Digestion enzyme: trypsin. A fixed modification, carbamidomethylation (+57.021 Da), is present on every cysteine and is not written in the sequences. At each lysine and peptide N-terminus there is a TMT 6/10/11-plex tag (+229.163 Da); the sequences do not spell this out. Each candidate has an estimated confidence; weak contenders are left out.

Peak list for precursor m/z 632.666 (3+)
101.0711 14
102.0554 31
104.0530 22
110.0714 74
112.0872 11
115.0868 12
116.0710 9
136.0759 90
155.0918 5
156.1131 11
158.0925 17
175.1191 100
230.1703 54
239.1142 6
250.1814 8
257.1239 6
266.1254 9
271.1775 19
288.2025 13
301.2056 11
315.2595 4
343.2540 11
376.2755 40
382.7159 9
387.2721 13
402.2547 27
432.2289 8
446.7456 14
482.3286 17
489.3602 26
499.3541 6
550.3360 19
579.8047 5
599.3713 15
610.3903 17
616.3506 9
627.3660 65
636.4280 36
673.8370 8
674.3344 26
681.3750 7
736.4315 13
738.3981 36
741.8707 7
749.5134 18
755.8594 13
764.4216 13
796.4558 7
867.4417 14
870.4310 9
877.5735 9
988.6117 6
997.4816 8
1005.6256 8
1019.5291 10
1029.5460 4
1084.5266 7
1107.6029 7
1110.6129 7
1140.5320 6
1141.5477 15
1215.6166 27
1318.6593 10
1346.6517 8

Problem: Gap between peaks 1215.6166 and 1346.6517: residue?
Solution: The gap amounts to 131.0351; the matching residue is methionine (M) at residue mass 131.0405.

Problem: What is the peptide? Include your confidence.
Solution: LRQEGSEEGMYVLR - 0.99

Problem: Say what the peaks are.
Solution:
| m/z | ion |
|---|---|
| 175.12 | y1 |
| 136.08 | immonium Y |
| 230.17 | intact tag |
| 738.40 | y6 |
| 102.06 | immonium E |
| 1215.62 | b9 |
| 104.05 | immonium M |
| 550.34 | y4 |
| 271.18 | y2-NH3 |
| 158.09 | y1-NH3 |
| 482.33 | b2-NH3 |
| 610.39 | b3-NH3 |
| 867.44 | y7 |
| 101.07 | immonium Q |
| 288.20 | y2 |
| 387.27 | y3 |
| 343.25 | b1 |
| 112.09 | immonium R-NH3 |
| 1318.66 | a10 |
| 673.84 | b10++ |
| 250.18 | b2++ |
| 1346.65 | b10 |
| 796.46 | b5-NH3 |
| 681.38 | y5 |
| 1140.53 | y10 |
| 499.35 | b2 |
| 579.80 | b8++ |
| 315.26 | a1 |
| 1029.55 | b7 |

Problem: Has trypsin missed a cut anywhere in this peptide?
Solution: Count: 1. Location: after R2.

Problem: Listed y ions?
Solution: y1, y2, y3, y4, y5, y6, y7 and y10.

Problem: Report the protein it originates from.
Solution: Tyrosine-protein kinase JAK1 (JAK1, P23458), residues 453 to 466.